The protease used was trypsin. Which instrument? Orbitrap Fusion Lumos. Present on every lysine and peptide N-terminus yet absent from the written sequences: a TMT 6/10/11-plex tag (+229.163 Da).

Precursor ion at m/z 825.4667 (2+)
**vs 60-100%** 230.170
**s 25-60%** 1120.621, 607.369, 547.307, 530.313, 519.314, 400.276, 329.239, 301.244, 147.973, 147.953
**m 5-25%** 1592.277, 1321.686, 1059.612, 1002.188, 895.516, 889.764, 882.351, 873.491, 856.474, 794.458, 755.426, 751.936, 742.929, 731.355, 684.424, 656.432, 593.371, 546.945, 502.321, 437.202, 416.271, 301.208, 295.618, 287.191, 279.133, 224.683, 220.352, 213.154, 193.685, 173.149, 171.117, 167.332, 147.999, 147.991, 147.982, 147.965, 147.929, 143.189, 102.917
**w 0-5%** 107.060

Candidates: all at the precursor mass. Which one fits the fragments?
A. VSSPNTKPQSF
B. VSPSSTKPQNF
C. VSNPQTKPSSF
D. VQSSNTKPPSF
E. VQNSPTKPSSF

Choice C (VSNPQTKPSSF).

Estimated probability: 0.99
Peaks accounted for:
437.202  y4
794.458  y5
895.516  y6
1120.621  y8
1321.686  y10
329.239  b1
416.271  b2
530.313  b3
755.426  b5
856.474  b6
607.369  b7++
742.929  b10++
301.244  a1
502.321  a3
684.424  PQTK internal
230.170  intact tag